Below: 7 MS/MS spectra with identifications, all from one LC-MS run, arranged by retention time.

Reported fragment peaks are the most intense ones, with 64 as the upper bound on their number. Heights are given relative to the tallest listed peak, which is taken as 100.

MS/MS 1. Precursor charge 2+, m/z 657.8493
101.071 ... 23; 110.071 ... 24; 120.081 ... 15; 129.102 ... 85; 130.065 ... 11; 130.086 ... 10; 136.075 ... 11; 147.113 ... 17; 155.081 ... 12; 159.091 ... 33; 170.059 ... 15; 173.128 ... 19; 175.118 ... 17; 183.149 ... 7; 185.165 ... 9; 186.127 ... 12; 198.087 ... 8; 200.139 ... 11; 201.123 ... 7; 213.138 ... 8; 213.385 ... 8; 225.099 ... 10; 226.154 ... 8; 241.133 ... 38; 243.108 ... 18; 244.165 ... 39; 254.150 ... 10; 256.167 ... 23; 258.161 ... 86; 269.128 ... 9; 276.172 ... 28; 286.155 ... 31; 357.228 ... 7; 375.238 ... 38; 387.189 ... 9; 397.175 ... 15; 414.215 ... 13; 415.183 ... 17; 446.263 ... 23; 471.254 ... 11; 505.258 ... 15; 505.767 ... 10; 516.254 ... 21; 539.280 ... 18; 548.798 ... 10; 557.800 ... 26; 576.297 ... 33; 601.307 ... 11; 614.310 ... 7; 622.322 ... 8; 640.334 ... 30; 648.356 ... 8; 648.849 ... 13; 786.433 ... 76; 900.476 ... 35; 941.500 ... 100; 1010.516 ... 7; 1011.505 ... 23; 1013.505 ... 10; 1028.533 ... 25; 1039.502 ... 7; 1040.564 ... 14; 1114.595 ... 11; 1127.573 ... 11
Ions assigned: {"y1 +K": 147.113, "y4 +TQE": 505.258, "y5 +A": 576.297, "y7 +PI": 786.433, "y8 +N": 900.476, "y9 +Q": 1028.533, "b2 +WV": 286.155, "b3 +Q": 414.215, "y1-H2O": 129.102, "y1-NH3": 130.086, "y3-NH3": 387.189, "y9-H2O": 1010.516, "y9-NH3": 1011.505, "y9-H2O²⁺": 505.767, "a2": 258.161, "immonium Q": 101.071, "immonium W": 159.091}
Candidates:
  WVQNPIATQEK at M+1 [0.99]

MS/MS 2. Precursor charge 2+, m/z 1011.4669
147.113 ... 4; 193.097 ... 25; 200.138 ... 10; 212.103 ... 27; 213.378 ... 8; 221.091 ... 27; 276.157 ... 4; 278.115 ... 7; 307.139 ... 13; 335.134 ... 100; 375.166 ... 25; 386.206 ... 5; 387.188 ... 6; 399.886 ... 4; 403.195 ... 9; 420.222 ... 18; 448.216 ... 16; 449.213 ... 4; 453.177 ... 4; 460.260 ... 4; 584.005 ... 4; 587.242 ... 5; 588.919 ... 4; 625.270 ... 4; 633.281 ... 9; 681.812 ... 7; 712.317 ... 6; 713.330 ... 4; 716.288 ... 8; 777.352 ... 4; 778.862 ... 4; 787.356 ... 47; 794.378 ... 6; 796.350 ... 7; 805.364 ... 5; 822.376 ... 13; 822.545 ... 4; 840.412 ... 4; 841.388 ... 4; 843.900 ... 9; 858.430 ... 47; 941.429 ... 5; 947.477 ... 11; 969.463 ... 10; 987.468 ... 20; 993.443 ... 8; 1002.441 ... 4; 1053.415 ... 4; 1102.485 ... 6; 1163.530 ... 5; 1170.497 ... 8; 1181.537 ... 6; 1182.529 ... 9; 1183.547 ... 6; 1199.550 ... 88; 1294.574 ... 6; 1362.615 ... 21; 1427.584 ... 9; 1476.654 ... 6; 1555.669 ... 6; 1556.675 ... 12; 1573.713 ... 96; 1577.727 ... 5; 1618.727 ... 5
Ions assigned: {"y1 +K": 147.113, "y2 +E": 276.157, "y5 +NDQ": 633.281, "y7 +PK": 858.430, "y8 +E": 987.468, "y9 +D": 1102.485, "y10 +P": 1199.550, "y11 +Y": 1362.615, "y11²⁺": 681.812, "y12 +N": 1476.654, "y13 +P": 1573.713, "y13²⁺": 787.356, "y14²⁺ +L": 843.900, "b2 +GY": 221.091, "b3 +N": 335.134, "b4 +L": 448.216, "b7 +PNY": 822.376, "y3-H2O": 386.206, "y3-NH3": 387.188, "y7-H2O": 840.412, "y8-H2O": 969.463, "y10-H2O": 1181.537, "y10-NH3": 1182.529, "y13-NH3": 1556.675, "a2": 193.097, "a3": 307.139, "a4": 420.222, "a7": 794.378, "parent-NH3²⁺": 1002.441, "int. PN": 212.103, "int. YN": 278.115, "int. PNY": 375.166, "int. PNYPD": 587.242, "int. PNYPDE": 716.288}
Candidates:
  GYNLPNYPDEPKNDQEK at M+1 [0.99]

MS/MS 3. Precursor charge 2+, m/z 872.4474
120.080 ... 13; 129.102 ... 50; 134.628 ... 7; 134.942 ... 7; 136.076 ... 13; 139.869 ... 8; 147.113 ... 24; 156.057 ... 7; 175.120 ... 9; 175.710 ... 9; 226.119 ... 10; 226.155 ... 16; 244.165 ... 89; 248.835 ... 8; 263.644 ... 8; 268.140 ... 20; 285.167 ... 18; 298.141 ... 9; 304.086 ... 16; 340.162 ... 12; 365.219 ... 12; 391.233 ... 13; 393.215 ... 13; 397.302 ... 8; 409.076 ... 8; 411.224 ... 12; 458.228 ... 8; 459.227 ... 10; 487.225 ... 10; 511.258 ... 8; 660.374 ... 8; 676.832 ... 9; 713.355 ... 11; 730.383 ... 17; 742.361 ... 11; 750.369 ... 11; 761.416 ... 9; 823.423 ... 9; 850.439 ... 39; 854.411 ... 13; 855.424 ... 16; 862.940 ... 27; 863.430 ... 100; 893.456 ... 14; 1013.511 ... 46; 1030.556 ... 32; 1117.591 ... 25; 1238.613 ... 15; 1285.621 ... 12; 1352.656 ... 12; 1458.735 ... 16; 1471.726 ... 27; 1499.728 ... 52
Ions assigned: {"y1 +K": 147.113, "y2 +P": 244.165, "y3 +F": 391.233, "y6 +PQN": 730.383, "y7 +Y": 893.456, "y12": 1458.735, "b2 +QR": 285.167, "b4 +PE": 511.258, "b7 +PLE": 850.439, "b8 +Y": 1013.511, "b10 +PQ": 1238.613, "b11 +N": 1352.656, "b11²⁺": 676.832, "b12 +F": 1499.728, "b12²⁺": 750.369, "y1-H2O": 129.102, "y2-H2O": 226.155, "y6-NH3": 713.355, "b2-NH3": 268.140, "a12": 1471.726, "parent-H2O²⁺": 862.940, "parent-NH3²⁺": 863.430, "int. PQ": 226.119, "int. PQN": 340.162, "immonium F": 120.080, "immonium Y": 136.076}
Candidates:
  QRPEPLEYPQNFPK at M+1 [0.99]

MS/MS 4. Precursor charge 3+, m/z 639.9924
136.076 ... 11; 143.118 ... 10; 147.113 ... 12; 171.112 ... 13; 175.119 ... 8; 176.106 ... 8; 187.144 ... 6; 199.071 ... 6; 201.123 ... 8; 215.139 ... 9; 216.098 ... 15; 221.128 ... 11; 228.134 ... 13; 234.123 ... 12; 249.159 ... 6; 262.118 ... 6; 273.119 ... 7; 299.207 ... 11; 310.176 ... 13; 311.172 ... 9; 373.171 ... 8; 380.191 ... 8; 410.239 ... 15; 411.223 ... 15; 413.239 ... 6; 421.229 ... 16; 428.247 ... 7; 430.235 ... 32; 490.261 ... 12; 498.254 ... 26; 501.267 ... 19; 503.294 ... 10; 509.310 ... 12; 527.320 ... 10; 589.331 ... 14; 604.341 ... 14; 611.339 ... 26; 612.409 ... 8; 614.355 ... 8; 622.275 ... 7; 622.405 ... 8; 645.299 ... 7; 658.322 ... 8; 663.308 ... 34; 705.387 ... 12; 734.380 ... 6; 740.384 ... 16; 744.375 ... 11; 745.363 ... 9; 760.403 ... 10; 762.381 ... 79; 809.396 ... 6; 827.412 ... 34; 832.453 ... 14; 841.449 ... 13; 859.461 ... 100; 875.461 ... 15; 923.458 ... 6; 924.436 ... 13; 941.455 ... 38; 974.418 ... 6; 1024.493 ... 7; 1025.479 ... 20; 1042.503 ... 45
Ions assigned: {"y1 +K": 147.113, "y2 +Y": 310.176, "y3 +T": 411.223, "y4 +S": 498.254, "y5 +L": 611.339, "y6 +E": 740.384, "y7 +S": 827.412, "y8 +N": 941.455, "y9 +T": 1042.503, "b2 +NF": 262.118, "b6": 663.308, "b7 +V": 762.381, "b8 +I": 875.461, "y7-H2O": 809.396, "y8-NH3": 924.436, "y9-H2O": 1024.493, "y9-NH3": 1025.479, "b6-H2O": 645.299, "a2": 234.123, "a7": 734.380, "int. IT-CO": 187.144, "int. LS": 201.123, "int. IT": 215.139, "int. TN": 216.098, "int. GSEV": 373.171, "int. VITN": 428.247, "immonium Y": 136.076}
Candidates:
  NFKGSEVITNSELSTYK at M+1 [0.99]

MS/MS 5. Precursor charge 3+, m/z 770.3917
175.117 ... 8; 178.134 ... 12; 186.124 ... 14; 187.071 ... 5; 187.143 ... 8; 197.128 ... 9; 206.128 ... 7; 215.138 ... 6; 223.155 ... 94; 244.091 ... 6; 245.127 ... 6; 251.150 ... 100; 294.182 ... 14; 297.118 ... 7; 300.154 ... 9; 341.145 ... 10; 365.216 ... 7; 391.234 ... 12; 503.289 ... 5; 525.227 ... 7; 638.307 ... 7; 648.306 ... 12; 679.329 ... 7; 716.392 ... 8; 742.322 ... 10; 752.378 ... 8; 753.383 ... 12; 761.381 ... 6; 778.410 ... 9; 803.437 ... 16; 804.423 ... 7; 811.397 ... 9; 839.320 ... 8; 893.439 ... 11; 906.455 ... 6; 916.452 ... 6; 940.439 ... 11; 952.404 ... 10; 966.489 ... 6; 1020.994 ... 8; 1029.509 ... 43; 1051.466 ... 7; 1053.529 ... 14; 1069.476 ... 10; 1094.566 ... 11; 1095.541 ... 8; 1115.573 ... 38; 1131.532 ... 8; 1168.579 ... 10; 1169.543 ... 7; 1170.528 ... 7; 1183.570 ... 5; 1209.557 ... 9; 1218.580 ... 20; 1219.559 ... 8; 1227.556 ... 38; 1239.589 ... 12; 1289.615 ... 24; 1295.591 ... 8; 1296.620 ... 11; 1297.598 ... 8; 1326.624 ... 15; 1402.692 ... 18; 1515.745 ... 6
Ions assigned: {"y2 +FK": 294.182, "y3 +A": 365.216, "y6 +ENA": 679.329, "y7 +V": 778.410, "y8 +D": 893.439, "y10 +TH": 1131.532, "y11 +S": 1218.580, "y12 +A": 1289.615, "y13 +L": 1402.692, "y17²⁺": 916.452, "y19²⁺ +PE": 1029.509, "b2 +HL": 251.150, "b8": 906.455, "y7-NH3": 761.381, "y19-NH3²⁺": 1020.994, "a2": 223.155, "int. TL-CO": 187.143, "int. TL-H2O": 197.128, "int. TL": 215.138, "int. EN": 244.091, "int. PEN": 341.145}
Candidates:
  HLPENTTLLASTHDVENAAFK at M+1 [0.99]

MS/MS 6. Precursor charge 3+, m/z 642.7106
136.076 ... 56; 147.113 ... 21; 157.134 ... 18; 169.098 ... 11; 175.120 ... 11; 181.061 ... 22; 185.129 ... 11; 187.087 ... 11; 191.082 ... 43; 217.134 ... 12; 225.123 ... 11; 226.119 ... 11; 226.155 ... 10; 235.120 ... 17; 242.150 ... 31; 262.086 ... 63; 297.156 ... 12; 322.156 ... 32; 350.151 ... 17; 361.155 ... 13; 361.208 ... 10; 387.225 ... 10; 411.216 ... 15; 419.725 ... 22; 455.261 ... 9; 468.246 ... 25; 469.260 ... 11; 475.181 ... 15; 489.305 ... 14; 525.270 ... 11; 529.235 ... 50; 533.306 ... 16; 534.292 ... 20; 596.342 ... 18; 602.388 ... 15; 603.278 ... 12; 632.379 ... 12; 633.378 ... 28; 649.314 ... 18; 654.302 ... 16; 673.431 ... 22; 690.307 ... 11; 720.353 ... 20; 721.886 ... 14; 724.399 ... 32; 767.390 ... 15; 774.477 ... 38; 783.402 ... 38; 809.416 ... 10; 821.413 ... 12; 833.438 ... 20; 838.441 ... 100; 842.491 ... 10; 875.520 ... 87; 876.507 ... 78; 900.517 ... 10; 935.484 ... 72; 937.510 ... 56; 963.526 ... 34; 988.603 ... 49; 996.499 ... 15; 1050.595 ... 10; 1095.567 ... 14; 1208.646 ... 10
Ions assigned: {"y1 +K": 147.113, "y3 +VD": 361.208, "y4 +K": 489.305, "y5 +L": 602.388, "y6 +A": 673.431, "y7 +T": 774.477, "y8 +T": 875.520, "y9 +L": 988.603, "b2 +KP": 226.155, "b5 +QEL": 596.342, "b6 +Q": 724.399, "b7 +N": 838.441, "b7²⁺": 419.725, "b8 +V": 937.510, "b8²⁺": 469.260, "b9 +L": 1050.595, "b3-NH3²⁺": 169.098, "b7-NH3": 821.413, "b7-NH3²⁺": 411.216, "int. LTTA": 387.225, "int. LQNV": 455.261, "int. PQEL": 468.246}
Candidates:
  KPQELQNVLTTALKVDK at M+1 [0.99]

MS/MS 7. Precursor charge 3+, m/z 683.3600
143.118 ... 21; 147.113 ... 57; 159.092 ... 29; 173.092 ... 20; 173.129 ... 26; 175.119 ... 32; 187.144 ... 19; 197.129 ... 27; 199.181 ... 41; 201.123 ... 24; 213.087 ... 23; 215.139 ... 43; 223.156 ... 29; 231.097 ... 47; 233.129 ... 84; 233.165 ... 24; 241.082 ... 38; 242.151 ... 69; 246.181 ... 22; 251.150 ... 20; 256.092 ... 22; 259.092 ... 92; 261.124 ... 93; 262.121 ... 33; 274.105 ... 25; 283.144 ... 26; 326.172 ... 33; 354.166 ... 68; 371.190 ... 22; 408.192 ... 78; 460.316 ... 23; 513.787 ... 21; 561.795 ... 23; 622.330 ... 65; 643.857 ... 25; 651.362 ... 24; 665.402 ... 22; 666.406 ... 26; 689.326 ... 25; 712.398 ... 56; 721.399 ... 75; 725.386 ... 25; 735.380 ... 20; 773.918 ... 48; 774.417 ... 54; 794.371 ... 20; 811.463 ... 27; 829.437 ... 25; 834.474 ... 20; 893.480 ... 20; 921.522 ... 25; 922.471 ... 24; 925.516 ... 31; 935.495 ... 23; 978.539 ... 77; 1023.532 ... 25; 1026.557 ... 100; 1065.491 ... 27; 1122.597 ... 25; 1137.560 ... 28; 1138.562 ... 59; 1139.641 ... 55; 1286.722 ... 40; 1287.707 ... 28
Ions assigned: {"y1 +K": 147.113, "y2 +V": 246.181, "y4 +LT": 460.316, "y6 +HD": 712.398, "y7 +V": 811.463, "y8 +N": 925.516, "y9 +T": 1026.557, "y9²⁺": 513.787, "y10 +I": 1139.641, "y11 +F": 1286.722, "y11²⁺": 643.857, "y12²⁺ +Y": 725.386, "y13²⁺ +P": 773.918, "b2 +EE": 259.092, "y14-NH3²⁺": 829.437, "b2-H2O": 241.082, "b3-H2O": 354.166, "a2": 231.097, "parent²⁺": 1023.532, "int. ELQ": 371.190, "int. PYF": 408.192, "y13²⁺ isotope": 774.417}
Candidates:
  EELQPYFITNVHDLTVK at M+2 [0.99]

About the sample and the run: Organism: Maribacter sp. MAR_2009_72. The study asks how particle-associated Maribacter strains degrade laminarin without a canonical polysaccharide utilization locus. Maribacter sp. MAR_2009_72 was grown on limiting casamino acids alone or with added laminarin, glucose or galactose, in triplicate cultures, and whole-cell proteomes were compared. The sample: strain: MAR_2009_72 (DSM 29384); material: cells; medium: HaHa_100V with 0.3 g/L casamino acids; treatment: galactose; dose: 2 g/L; time: harvest at OD600 0.25. The digesting enzyme was trypsin. The fragmentation method was HCD, and the measurements were made on Q Exactive HF.